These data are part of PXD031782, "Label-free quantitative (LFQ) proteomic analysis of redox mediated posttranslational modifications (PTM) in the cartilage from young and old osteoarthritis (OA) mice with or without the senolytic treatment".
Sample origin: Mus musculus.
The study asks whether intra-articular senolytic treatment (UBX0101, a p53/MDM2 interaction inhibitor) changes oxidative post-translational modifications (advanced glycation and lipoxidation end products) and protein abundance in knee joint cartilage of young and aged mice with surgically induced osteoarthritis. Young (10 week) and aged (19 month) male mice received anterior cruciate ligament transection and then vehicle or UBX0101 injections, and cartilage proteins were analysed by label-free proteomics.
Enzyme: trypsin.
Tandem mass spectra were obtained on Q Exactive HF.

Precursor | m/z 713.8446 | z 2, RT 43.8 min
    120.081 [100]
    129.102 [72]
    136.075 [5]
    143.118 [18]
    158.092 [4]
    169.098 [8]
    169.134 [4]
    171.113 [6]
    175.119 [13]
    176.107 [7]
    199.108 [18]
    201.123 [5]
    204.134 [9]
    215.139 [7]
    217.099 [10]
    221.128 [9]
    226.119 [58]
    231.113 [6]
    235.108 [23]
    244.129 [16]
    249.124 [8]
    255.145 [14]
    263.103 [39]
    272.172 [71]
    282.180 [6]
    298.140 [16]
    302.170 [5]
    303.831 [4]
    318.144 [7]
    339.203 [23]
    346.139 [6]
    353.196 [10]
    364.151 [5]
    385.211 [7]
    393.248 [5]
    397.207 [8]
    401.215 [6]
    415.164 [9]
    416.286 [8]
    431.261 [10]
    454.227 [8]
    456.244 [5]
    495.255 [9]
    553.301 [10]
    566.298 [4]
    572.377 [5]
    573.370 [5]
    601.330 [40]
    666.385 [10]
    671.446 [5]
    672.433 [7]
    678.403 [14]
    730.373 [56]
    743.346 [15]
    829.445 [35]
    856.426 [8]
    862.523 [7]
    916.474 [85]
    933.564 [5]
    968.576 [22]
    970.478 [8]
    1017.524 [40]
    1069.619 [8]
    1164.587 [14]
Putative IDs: {"FDFTSVESIEPR": 0.99}
Modified residues: none; Precursor error: -2.1 ppm; Explained intensity: 53%; Backbone bonds with an ion: 9 of 11; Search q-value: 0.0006; Organism: Mus musculus; Order not fixed by the main ion series: F1-D2, S8-I9
What each peak is:
* 175.119 = y(1)
* 272.172 = y(2)
* 401.215 = y(3)
* 601.330 = y(5)
* 730.373 = y(6)
* 829.445 = y(7)
* 916.474 = y(8)
* 1017.524 = y(9)
* 1164.587 = y(10)
* 263.103 = b(2)
* 158.092 = y(1)-NH3
* 255.145 = y(2)-NH3
* 235.108 = a(2)
* 201.123 = int. SI
* 221.128 = int. FT-CO
* 231.113 = int. FT-H2O
* 249.124 = int. FT
* 346.139 = int. DFT-H2O
* 364.151 = int. DFT
* 120.081 = imm(F)